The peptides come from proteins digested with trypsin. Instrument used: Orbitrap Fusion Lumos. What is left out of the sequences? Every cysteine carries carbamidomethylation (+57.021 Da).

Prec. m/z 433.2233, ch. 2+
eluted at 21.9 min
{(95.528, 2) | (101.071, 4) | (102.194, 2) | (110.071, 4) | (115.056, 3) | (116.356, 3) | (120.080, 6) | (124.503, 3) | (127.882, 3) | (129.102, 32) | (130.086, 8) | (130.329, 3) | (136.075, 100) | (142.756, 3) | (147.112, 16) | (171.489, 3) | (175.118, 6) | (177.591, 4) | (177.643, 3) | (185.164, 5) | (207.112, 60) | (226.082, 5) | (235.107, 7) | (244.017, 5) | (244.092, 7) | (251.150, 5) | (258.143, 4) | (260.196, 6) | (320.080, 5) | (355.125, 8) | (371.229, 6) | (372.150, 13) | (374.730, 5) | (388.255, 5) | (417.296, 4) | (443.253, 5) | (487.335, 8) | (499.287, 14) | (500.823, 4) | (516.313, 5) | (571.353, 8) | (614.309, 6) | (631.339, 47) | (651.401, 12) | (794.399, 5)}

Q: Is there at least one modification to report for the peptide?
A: No modifications to list.

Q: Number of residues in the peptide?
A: Peptide length = 7 residues.

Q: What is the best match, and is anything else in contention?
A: AYDQQLK
Assignment confidence: 99%

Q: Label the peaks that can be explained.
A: [(101.071, "Q immonium"), (129.102, "y1-H2O+"), (130.086, "y1-NH3+"), (136.075, "Y immonium"), (147.112, "y1+"), (207.112, "a2+"), (235.107, "b2+"), (244.092, "DQ internal"), (260.196, "y2+"), (371.229, "y3-NH3+"), (372.150, "DQQ internal"), (388.255, "y3+"), (499.287, "y4-NH3+"), (516.313, "y4+"), (614.309, "y5-NH3+"), (631.339, "y5+"), (794.399, "y6+")]

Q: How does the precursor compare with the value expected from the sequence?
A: Theoretical m/z = 433.2243, thus error = -2.4 ppm.